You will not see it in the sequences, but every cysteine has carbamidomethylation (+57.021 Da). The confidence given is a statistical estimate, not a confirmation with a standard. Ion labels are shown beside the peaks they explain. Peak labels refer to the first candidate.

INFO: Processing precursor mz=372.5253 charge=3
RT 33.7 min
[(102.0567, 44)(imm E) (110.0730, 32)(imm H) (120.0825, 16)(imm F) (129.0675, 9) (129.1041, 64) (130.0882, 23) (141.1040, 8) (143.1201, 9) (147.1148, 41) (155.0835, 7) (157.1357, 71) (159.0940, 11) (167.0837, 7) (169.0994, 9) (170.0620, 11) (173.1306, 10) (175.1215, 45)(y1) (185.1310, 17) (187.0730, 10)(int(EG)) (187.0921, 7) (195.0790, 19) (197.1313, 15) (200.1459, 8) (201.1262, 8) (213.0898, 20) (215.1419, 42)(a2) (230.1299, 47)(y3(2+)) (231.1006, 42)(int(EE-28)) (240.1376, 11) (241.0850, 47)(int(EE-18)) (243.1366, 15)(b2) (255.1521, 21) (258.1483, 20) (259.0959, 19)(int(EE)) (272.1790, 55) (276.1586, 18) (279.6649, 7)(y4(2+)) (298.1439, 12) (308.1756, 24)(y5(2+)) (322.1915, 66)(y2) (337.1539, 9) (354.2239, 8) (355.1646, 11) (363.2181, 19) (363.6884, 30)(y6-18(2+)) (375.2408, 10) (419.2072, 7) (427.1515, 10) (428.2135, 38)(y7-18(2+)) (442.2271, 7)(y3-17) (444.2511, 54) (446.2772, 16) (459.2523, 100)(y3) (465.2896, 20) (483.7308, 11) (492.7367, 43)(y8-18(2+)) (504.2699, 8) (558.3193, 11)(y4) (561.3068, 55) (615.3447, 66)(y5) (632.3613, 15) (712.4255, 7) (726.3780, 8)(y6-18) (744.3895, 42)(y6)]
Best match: IEEEGVHFR (99%)
Calculated monoisotopic mass: 1114.5407 Da
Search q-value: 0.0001
Neutral mass: 1114.554 Da
Residues the ladder does not order: I1-E2

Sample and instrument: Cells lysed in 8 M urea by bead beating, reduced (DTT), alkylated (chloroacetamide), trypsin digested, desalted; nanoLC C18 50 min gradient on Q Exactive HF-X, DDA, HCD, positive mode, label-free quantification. Sample details: material: bacterial cells; medium: meat simulation medium; time: exponential growth phase. The peptides result from digestion with trypsin. Fragmentation by HCD; spectra measured on Q Exactive HF-X.